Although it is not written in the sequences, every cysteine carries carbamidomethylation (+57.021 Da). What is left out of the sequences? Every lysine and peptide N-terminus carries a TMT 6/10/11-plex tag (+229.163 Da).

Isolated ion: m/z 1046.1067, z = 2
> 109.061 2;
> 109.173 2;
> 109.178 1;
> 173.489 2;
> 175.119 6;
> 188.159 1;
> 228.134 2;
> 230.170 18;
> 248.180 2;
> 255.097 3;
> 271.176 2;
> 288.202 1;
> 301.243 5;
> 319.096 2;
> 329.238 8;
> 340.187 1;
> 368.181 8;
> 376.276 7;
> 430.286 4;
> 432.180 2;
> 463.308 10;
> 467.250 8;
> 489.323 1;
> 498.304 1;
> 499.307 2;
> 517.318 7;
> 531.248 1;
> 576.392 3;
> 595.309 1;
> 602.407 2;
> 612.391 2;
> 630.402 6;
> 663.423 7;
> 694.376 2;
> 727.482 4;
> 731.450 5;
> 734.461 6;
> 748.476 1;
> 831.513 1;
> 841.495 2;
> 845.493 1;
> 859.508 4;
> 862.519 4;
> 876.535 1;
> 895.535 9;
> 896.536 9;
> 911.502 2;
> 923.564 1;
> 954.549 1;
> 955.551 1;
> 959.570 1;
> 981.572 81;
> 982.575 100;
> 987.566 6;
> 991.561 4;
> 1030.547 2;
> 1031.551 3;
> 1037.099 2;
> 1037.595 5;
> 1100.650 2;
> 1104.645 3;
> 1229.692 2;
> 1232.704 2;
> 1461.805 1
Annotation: whole tag at 230.17; a1 at 301.24; b1 at 329.24; y1 at 376.28; b2 at 430.29; y2 at 463.31; a3 at 489.32; b3-H2O at 499.31; b3 at 517.32; y3 at 576.39; a4 at 602.41; b4-H2O at 612.39; b4 at 630.40; y4 at 663.42; b5 at 731.45; y5 at 734.46; a6 at 831.51; b6-H2O at 841.50; y6-NH3 at 845.49; b6 at 859.51; y6 at 862.52; a7 at 959.57; b7 at 987.57; y7 at 991.56; precursor-H2O++ at 1037.10; precursor-NH3++ at 1037.60; b8 at 1100.65; y8 at 1104.65; b9 at 1229.69; y9 at 1232.70; y11 at 1461.81
Leading candidate: VTSLTQQLEQASISK
Confidence: almost certain, 99%
Other candidates: none
PTMs: only the fixed ones
Calculated monoisotopic mass: 2090.1989 Da
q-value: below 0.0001
Neutral mass: 2090.199 Da
Order not fixed by the main ion series: none

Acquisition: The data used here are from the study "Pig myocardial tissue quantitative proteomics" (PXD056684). Organism(s): Sus scrofa domesticus. The sample: strain: Large White; material: myocardial tissue. Digestion protease: trypsin. For these measurements the instrument was Orbitrap Fusion and fragmentation was done by HCD.